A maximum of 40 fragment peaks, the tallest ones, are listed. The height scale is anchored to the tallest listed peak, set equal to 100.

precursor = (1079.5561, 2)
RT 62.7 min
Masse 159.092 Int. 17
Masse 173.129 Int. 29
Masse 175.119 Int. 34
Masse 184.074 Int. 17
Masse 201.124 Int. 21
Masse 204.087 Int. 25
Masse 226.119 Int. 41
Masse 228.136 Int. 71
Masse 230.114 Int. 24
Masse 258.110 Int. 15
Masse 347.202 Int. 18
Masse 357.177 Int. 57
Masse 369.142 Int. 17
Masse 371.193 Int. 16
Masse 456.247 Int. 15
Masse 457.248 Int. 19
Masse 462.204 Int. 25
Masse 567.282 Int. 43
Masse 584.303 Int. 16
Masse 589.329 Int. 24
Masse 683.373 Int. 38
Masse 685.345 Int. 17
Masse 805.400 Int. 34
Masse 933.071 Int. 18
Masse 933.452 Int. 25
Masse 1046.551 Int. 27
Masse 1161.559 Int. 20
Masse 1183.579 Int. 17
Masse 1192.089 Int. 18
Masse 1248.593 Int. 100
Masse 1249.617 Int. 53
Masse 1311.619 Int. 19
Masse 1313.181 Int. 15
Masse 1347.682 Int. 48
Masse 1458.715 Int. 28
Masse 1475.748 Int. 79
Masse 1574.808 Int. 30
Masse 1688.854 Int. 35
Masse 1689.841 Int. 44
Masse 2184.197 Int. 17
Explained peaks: {"y1": 175.12, "y3": 347.20, "y5": 589.33, "y7": 805.40, "y8": 933.45, "y9": 1046.55, "y10": 1161.56, "y11": 1248.59, "y12": 1347.68, "y13": 1475.75, "y14": 1574.81, "y15": 1688.85, "b2": 228.14, "b3": 357.18, "b5": 584.30, "b6": 683.37, "y13-NH3": 1458.72, "b5-NH3": 567.28, "int(QE-CO)": 230.11, "int(QE)": 258.11, "int(QEL)": 371.19, "int(ELNV)": 456.25}
Possible identities:
- VQELNVQVSDLQSELETAR, probability 99%
Formula: C90H152N26O35; Calculated monoisotopic mass: 2157.0913 Da; Error: +2.9 ppm; Backbone bonds with an ion: 14 of 18; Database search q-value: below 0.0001

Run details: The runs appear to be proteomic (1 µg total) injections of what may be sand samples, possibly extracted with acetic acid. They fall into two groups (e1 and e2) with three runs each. The peptides result from digestion with trypsin. Tandem mass spectra were obtained by HCD.